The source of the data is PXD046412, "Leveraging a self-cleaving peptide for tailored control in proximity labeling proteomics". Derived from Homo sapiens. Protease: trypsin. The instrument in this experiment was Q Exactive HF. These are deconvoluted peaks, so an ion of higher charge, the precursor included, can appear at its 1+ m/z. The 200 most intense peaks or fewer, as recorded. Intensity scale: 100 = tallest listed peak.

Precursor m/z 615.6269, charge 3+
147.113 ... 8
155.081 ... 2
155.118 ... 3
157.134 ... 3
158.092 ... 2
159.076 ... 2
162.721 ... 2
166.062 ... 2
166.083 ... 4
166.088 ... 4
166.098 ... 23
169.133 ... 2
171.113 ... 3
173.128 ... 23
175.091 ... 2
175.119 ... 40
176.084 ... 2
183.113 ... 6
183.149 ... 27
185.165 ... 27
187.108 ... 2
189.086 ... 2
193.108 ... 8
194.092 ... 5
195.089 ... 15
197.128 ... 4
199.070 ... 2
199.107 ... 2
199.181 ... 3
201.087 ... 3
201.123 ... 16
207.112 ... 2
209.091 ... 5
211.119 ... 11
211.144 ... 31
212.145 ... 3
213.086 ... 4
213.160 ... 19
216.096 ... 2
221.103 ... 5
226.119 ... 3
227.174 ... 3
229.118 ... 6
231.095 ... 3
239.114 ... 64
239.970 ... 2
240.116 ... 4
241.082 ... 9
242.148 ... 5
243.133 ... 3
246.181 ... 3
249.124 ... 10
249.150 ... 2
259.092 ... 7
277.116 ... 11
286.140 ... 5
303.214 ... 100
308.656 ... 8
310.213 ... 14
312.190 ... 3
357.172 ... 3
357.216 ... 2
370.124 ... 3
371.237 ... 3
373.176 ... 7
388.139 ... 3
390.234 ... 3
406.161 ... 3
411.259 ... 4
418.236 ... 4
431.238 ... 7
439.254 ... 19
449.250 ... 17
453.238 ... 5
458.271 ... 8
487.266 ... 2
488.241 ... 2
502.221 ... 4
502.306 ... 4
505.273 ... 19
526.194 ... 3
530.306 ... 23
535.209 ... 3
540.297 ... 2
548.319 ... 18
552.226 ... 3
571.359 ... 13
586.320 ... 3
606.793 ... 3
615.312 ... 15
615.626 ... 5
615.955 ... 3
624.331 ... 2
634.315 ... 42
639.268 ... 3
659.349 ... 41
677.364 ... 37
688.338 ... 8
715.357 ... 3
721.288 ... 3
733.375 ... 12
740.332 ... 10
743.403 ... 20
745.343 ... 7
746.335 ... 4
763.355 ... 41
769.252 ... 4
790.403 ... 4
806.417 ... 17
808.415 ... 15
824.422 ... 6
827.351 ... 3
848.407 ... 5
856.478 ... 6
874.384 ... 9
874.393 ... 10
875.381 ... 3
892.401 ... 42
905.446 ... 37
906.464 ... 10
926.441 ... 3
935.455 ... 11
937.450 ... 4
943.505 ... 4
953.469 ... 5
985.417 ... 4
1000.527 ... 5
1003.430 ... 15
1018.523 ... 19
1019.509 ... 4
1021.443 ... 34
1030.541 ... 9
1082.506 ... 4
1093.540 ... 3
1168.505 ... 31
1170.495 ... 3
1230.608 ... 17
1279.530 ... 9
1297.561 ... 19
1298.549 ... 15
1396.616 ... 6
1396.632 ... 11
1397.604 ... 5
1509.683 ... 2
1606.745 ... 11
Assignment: HTPLVEFEEEESDKR (99%)
Modified residues: none
Chemical formula: C79H121N21O30
Theoretical neutral mass: 1843.8588 Da
Error: +0.0 ppm
Intensity explained: 65%
Backbone bonds with an ion: 13 of 14
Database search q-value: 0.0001
From protein: Methylcrotonoyl-CoA carboxylase subunit alpha, mitochondrial (MCCC1, Q96RQ3)
Taxon: Homo sapiens
Observed mass: 1843.859 Da
Residues whose order the peaks leave open: H1-T2
Peak assignments: y1-17 (158.092); internal TP-28 (171.113); y1 (175.119); internal PL-28 (183.149); internal LV-28 (185.165); internal TP (199.107); internal VE-28 (201.123); a2 (211.119); internal PL (211.144); internal PL isotope (212.145); internal LV (213.160); b2-18 (221.103); internal VE (229.118); internal EE-28 (231.095); b2 (239.114); b2 isotope (240.116); internal EE-18 (241.082); internal EF-28 (249.124); internal EE (259.092); internal EF (277.116); y2 (303.214); y5-18^2+ (308.656); internal PLV (310.213); internal TPL (312.190); y6-18^2+ (373.176); internal EFE (406.161); internal TPLV (411.259); y3 (418.236); b4-18 (431.238); internal PLVE (439.254); b4 (449.250); y4-18 (487.266); y4-17 (488.241); y8-18^2+ (502.221); y4 (505.273); b5-18 (530.306); b5 (548.319); internal PLVEF (586.320); prec^3+ (615.626); prec^3+ isotope (615.955); y5 (634.315); b6-18 (659.349); b6 (677.364); y6-18 (745.343); y6-17 (746.335); y6 (763.355); b7-18 (806.417); b7 (824.422); y7-18 (874.393); y7 (892.401); b8-18 (935.455); b8 (953.469); y8-18 (1003.430); y8 (1021.443); b9 (1082.506); y9 (1168.505); y10-18 (1279.530); y10 (1297.561); y11 (1396.616); y12 (1509.683); y13 (1606.745)